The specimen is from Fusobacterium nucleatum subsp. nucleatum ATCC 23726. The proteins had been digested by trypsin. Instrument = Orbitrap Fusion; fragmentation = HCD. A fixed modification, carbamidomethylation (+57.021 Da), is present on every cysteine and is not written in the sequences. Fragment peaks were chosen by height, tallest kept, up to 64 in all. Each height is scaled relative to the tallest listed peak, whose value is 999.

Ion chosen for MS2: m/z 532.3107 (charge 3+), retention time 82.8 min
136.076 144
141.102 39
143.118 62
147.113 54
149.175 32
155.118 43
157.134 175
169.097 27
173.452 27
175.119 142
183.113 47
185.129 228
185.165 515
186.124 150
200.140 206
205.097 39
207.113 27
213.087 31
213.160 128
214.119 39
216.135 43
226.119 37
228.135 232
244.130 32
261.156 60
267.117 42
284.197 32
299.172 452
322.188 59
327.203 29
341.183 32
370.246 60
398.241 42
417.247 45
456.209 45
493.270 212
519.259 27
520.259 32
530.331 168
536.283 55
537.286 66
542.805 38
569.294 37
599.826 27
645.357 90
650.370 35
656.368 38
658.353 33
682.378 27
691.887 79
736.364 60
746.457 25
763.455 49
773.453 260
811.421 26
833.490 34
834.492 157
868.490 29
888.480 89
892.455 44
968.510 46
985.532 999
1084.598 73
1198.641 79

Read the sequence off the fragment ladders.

The neutral mass of the precursor (m/z 532.3107, 3+) is 1593.910 Da.

y series from the C-terminal end, starting value H2O + H+ (19.018):
y1 175.119: +156.101 = R
y3 417.247: +242.128 = a gap that could be E + L/I, or K + N
y4 530.331: +113.084 = L/I
y5 645.357: +115.026 = D
y6 773.453: +128.096 = K
y7 888.480: +115.027 = D
y8 985.532: +97.052 = P
y9 1084.598: +99.066 = V
y10 1198.641: +114.043 = N
Difference between MH+ and the last y ion: 396.28 = an open gap

From the N-terminus, the b series, with one proton (1.007) as its origin:
b2 213.160: +212.153 = a gap that could be L/I + V
b3 284.197: +71.037 = A

From b 284.197, y 1198.641 and the neutral mass: 113.09 = L/I

The steps fix <gap 212.153>ALNVPDKDL<gap 242.128>R, where a mass stands for residues that they leave open. L is written for L/I.

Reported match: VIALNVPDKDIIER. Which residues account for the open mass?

The gap of 212.153 is VI, calculated 212.152.
The gap of 242.128 is IE, calculated 242.127.
The whole peptide comes to 1593.909 Da, against 1593.910 measured.

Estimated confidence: near certain, 99%
Fragment matches: 157.134 (internal IA-CO), 175.119 (y1), 185.129 (internal IA), 185.165 (a2), 186.124 (internal NV-CO), 200.140 (internal LN-CO), 213.087 (internal PD), 213.160 (b2), 214.119 (internal NV), 216.135 (internal DK-CO), 228.135 (internal LN), 244.130 (internal DK), 284.197 (b3), 299.172 (internal ALN), 327.203 (internal LNV), 341.183 (internal PDK), 398.241 (internal ALNV), 417.247 (y3), 456.209 (internal PDKD), 493.270 (y8^2+), 530.331 (y4), 542.805 (y9^2+), 569.294 (internal PDKDI), 599.826 (y10^2+), 645.357 (y5), 656.368 (y11^2+), 682.378 (internal PDKDII), 691.887 (y12^2+), 773.453 (y6), 888.480 (y7), 968.510 (y8-NH3), 985.532 (y8), 1084.598 (y9), 1198.641 (y10)